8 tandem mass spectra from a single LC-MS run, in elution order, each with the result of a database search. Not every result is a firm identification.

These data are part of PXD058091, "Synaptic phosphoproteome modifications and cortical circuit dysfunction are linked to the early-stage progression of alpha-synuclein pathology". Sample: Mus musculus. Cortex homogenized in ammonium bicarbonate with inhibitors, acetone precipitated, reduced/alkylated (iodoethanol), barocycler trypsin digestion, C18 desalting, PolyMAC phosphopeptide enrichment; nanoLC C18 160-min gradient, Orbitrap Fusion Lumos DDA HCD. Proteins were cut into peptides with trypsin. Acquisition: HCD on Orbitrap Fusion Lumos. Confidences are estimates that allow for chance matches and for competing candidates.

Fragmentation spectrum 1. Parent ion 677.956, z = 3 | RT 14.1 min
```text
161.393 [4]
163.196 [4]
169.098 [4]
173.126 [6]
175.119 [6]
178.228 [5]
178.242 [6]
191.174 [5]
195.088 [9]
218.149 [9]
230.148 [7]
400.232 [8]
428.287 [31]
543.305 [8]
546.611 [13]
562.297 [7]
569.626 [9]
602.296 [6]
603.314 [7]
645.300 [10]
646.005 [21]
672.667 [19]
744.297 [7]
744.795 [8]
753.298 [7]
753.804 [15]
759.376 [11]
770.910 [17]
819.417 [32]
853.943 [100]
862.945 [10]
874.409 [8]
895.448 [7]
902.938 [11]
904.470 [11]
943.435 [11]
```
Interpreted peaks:
195.09	b2
218.15	y2
428.29	y4
543.31	y5
744.30	b7-NH3
753.30	b14-H3PO4^2+
753.80	b14-H3PO4^2+ isotope
759.38	y7
874.41	y8
943.44	y9-H3PO4
Best hit: GHKHEDGTQS(+79.97)DSEDPLAK selected as M+1 [moderate]; else GHKHEDGT(+79.97)QSDSEDPLAK selected as M+1 [very weak]

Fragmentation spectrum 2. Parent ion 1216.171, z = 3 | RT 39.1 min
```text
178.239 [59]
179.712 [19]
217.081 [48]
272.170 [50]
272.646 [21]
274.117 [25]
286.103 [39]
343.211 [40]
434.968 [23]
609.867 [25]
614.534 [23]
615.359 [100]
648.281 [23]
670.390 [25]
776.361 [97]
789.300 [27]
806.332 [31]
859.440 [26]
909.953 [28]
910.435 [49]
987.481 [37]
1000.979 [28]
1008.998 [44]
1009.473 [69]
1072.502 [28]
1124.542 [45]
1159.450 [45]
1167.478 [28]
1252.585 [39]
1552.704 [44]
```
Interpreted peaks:
217.08	b2
272.17	y2
286.10	b3-H2O
343.21	y3
615.36	y6
776.36	y14^2+
806.33	b8-H2O
859.44	y8
909.95	y17^2+
987.48	y9
1009.00	y19^2+
1124.54	y10
1252.59	y11
Best hit: TDSFSNTASS(+79.97)PDATS(+79.97)PTGPLPSDQHQEDSGKAPR selected as M+1 [very weak]; else TDS(+79.97)FSNTASSPDATS(+79.97)PTGPLPSDQHQEDSGKAPR selected as M+1 [very weak]; else TDS(+79.97)FSNTASS(+79.97)PDATSPTGPLPSDQHQEDSGKAPR selected as M+1 [very weak]

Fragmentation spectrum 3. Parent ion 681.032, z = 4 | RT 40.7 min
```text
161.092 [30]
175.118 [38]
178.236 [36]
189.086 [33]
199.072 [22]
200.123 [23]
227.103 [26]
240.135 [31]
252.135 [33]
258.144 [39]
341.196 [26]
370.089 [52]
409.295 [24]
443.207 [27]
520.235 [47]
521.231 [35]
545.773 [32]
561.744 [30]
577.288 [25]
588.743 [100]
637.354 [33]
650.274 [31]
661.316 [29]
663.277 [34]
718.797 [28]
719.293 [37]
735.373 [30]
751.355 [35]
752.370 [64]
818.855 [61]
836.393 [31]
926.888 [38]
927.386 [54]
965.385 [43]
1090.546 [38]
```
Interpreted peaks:
240.14	b2-H2O
258.14	b2
341.20	y3
545.77	y9^2+
751.36	y6
1090.55	y9
Best hit: EKTYSEC(+57.02)EDGTYS(+79.97)PEISWHHGK selected as M+1 [very weak]; else EKTYS(+79.97)EC(+57.02)EDGTYSPEISWHHGK selected as M+1 [very weak]; else EKTY(+79.97)SEC(+57.02)EDGTYSPEISWHHGK selected as M+1 [very weak]; else EKTYSEC(+57.02)EDGT(+79.97)YSPEISWHHGK selected as M+1 [very weak]

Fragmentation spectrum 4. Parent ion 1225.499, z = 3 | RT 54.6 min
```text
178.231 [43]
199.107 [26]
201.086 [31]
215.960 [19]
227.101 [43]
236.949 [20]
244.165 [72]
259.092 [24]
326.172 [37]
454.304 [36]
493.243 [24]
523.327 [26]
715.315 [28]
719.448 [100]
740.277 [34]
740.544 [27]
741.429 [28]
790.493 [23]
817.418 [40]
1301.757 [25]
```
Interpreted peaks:
199.11	internal-EP-CO
201.09	b2
227.10	internal-EP
244.17	y2
259.09	internal-EE
326.17	internal-PEV
454.30	y4
523.33	y5-H3PO4
719.45	y7-H3PO4
790.49	y8-H3PO4
817.42	y7
Best hit: AEEAASASADGDPS(+79.97)GEEEEPEVTSSDTGAPVS(+79.97)PLPK selected as M+1 [very weak]; else AEEAAS(+79.97)ASADGDPSGEEEEPEVTSSDTGAPVS(+79.97)PLPK selected as M+1 [very weak]; else AEEAASAS(+79.97)ADGDPSGEEEEPEVTSSDTGAPVS(+79.97)PLPK selected as M+1 [very weak]; else AEEAASASADGDPSGEEEEPEVTSS(+79.97)DTGAPVS(+79.97)PLPK selected as M+1 [very weak]

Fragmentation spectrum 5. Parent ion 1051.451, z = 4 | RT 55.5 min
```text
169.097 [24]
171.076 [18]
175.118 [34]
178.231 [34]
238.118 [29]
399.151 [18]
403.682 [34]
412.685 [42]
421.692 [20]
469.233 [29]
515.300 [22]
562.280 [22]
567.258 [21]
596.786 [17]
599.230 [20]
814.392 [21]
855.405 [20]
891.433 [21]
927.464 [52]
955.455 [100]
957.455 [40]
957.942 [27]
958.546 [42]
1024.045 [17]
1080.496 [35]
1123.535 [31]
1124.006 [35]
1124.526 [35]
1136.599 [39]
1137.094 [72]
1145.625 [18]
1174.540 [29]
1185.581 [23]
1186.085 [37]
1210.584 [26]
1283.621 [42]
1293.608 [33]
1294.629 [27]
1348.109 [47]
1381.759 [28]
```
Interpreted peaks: nothing assigned
Best hit: unidentified

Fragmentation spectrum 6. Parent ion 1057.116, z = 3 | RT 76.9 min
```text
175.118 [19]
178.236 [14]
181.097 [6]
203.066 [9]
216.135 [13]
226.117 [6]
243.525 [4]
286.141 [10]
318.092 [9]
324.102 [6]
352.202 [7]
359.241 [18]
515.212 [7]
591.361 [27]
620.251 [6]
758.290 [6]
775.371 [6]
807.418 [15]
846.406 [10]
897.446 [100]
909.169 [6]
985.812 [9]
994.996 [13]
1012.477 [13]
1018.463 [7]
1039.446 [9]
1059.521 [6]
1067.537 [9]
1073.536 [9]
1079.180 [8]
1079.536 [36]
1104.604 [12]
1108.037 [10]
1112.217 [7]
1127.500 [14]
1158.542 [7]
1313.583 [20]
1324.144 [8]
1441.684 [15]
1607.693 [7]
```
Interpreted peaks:
175.12	y1
203.07	b2
216.14	internal-SK
318.09	b3
359.24	y3
515.21	b5-H2O
620.25	b6
846.41	y13^2+
897.45	y7
995.00	y16^2+
1012.48	y8
1059.52	y17^2+
1108.04	y18^2+
1127.50	y9
1313.58	y10
1441.68	y11
Best hit: SDDSKSS(+79.97)S(+79.97)PEPVTHLKWDDPYYDIAR selected as M+1 [weak]; else SDDS(+79.97)KSSS(+79.97)PEPVTHLKWDDPYYDIAR selected as M+1 [very weak]; else SDDSKS(+79.97)SS(+79.97)PEPVTHLKWDDPYYDIAR selected as M+1 [very weak]; else SDDS(+79.97)KS(+79.97)SSPEPVTHLKWDDPYYDIAR selected as M+1 [very weak]

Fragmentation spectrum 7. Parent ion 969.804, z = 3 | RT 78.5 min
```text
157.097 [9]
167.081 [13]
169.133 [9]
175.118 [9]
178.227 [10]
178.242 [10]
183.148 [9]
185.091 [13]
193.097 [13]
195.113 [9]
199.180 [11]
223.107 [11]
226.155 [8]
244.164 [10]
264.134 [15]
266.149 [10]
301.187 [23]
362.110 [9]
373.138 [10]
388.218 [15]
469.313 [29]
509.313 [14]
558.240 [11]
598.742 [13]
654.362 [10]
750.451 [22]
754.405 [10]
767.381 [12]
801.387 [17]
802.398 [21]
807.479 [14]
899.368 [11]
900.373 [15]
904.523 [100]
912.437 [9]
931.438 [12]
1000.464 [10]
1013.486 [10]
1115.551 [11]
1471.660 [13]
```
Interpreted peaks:
157.10	internal-PS-CO
167.08	internal-PS-H2O
185.09	internal-PS
195.11	internal-PP
226.16	internal-PK
469.31	y4
509.31	y10^2+
598.74	b10-NH3^2+
750.45	y7
754.41	y14^2+
802.40	b7
807.48	y8
904.52	y9
931.44	b8-H2O
1115.55	b10-H3PO4
Best hit: NESKETLFS(+79.97)PVSTEEMLPGPPSPPKK selected as M+1 [moderate]; else NESKETLFSPVS(+79.97)TEEMLPGPPSPPKK selected as M+1 [very weak]; else NESKETLFSPVST(+79.97)EEMLPGPPSPPKK selected as M+1 [very weak]

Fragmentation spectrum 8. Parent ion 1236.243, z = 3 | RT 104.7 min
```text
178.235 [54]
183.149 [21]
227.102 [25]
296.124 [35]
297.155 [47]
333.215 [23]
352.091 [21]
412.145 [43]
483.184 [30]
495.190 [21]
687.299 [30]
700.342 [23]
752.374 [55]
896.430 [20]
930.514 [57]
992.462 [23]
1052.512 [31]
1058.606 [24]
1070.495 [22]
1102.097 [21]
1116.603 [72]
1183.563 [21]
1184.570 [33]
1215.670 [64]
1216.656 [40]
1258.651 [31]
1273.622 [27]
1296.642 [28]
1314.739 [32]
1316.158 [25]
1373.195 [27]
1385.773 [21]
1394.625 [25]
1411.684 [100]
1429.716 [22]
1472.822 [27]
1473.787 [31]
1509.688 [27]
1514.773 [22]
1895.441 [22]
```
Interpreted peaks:
352.09	internal-PSS(+79.97)
687.30	b7-H3PO4
930.51	y8
1070.50	b11-H3PO4
1116.60	y10
1183.56	b12-H3PO4
1184.57	b12-H3PO4 isotope
1215.67	y11
1296.64	b13-H3PO4
1314.74	y12
1385.77	y13
1394.63	b13
1411.68	b14-H3PO4
1472.82	y14
Best hit: T(+79.97)GSESSRPNTALLDPSS(+79.97)PEFSAVVSVGDWLQAIK selected as M+1 [very weak]; else TGSES(+79.97)SRPNTALLDPSS(+79.97)PEFSAVVSVGDWLQAIK selected as M+1 [very weak]; else TGS(+79.97)ESSRPNTALLDPSS(+79.97)PEFSAVVSVGDWLQAIK selected as M+1 [very weak]; else TGSESS(+79.97)RPNTALLDPSS(+79.97)PEFSAVVSVGDWLQAIK selected as M+1 [very weak]